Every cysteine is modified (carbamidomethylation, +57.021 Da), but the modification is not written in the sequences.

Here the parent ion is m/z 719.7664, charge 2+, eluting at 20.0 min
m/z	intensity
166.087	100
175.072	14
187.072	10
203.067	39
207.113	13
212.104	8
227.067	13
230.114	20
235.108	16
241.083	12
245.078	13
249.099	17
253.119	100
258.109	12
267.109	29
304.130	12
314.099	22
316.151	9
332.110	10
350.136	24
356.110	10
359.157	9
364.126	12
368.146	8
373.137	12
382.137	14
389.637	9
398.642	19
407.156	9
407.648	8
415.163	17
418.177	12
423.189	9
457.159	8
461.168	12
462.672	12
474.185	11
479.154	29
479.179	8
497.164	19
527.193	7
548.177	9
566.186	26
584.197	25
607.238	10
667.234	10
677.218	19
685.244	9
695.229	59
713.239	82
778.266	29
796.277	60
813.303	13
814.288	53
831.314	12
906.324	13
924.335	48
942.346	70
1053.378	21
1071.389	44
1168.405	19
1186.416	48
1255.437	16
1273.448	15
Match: EHDDSETQEDSF
Conf.: high, 99%
Mods: none | Calculated monoisotopic mass: 1437.5168 Da | Intensity explained: 83% | Bonds covered: 10 of 11 | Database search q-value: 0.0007 | Source protein: FRAS1-related extracellular matrix protein 2 (FREM2, Q5SZK8) | Residues: 1266-1277 | Organism: Homo sapiens | Precursor neutral mass: 1437.518 Da
Assignments:
166.087 → y(1)
175.072 → DS-CO internal
203.067 → DS internal
212.104 → TQ-H2O internal
227.067 → ED-H2O internal
230.114 → TQ internal
235.108 → y(2)-H2O
245.078 → ED internal
249.099 → b(2)-H2O
253.119 → y(2)
258.109 → QE internal
267.109 → b(2)
314.099 → DSE-H2O internal
332.110 → DSE internal
350.136 → y(3)-H2O
359.157 → ETQ internal
364.126 → b(3)-H2O
368.146 → y(3)
373.137 → QED internal
382.137 → b(3)
398.642 → b(7)-H2O 2+
407.648 → b(7) 2+
462.672 → b(8)-H2O 2+
474.185 → TQED internal
479.154 → b(4)-H2O
479.179 → y(4)-H2O
497.164 → b(4)
527.193 → b(9)-H2O 2+
566.186 → b(5)-H2O
584.197 → b(5)
607.238 → y(5)-H2O
685.244 → a(6)
695.229 → b(6)-H2O
713.239 → b(6)
796.277 → b(7)-H2O
814.288 → b(7)
924.335 → b(8)-H2O
942.346 → b(8)
1053.378 → b(9)-H2O
1071.389 → b(9)
1168.405 → b(10)-H2O
1186.416 → b(10)
1255.437 → b(11)-H2O
1273.448 → b(11)

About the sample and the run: The sample comes from Homo sapiens. Sample conditions: method: Orbitrap Fusion Lumos, chymotrypsin digest, EThcD. The sample was digested using chymotrypsin. The experiment used HCD for fragmentation.